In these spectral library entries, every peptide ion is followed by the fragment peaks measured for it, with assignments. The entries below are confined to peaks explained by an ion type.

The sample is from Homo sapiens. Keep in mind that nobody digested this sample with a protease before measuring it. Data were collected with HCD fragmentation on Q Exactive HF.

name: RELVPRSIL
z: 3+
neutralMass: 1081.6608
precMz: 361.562
(84.045,2.7) = immonium E-H2O
(86.097,46.2) = immonium L/I
(102.056,3.9) = immonium E
(112.087,2.3) = immonium R-NH3
(132.102,21.4) = y1
(173.128,2.4) = int SI-CO
(185.165,2.1) = int LV-CO
(201.123,1.5) = int SI
(213.159,1.3) = int LV
(235.658,2.1) = y4-H2O^2
(254.162,7.8) = int PR
(258.156,2.1) = a2
(269.124,1.6) = b2-NH3
(286.151,31.5) = b2
(293.190,5.7) = y5^2
(341.194,6.0) = int PRS
(371.241,40.1) = a3
(376.233,14.9) = b6^2
(399.236,99.7) = b3
(410.744,2.2) = b7-H2O^2
(419.749,22.7) = b7^2
(454.279,10.2) = int PRSI
(470.309,7.5) = y4-H2O
(476.291,7.2) = b8^2
(488.320,2.9) = y4
(498.304,8.0) = b4
(567.362,2.3) = y5-H2O
(568.349,2.7) = y5-NH3
(585.373,100.0) = y5
END
Assignment confidence: 99%

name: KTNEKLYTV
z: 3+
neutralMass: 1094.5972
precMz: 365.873
(84.045,23.1) = immonium E-H2O
(84.081,79.5) = immonium K-NH3
(86.097,95.7) = immonium L/I
(87.056,7.6) = immonium N
(101.108,5.4) = a1
(102.055,18.8) = immonium E
(118.087,86.6) = y1
(136.076,100.0) = immonium Y
(201.124,12.6) = y2-H2O
(213.124,7.3) = b2-NH3
(219.134,7.9) = y2
(237.123,7.5) = b4^2
(301.169,11.7) = b5^2
(348.706,10.2) = b6-H2O^2
(455.226,6.5) = b4-H2O
(456.209,5.9) = b4-NH3
(473.236,6.1) = b4
(601.330,8.2) = b5
END
Assignment confidence: 95%

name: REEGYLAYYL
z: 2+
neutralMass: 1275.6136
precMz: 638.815
(132.102,5.4) = y1
(136.076,100.0) = immonium Y
(295.166,21.0) = y2
(299.139,7.8) = int YY-CO
(327.134,3.2) = int YY
(374.686,3.6) = b6^2
(410.206,1.3) = b7^2
(415.192,1.6) = b3
(635.280,5.7) = b5
(720.368,3.7) = a6
(748.361,10.9) = b6
(791.407,7.3) = a7
(819.400,45.0) = b7
(954.469,24.4) = a8
(982.465,49.3) = b8
(1117.534,3.3) = a9
(1145.528,5.6) = b9
END
Assignment confidence: 99%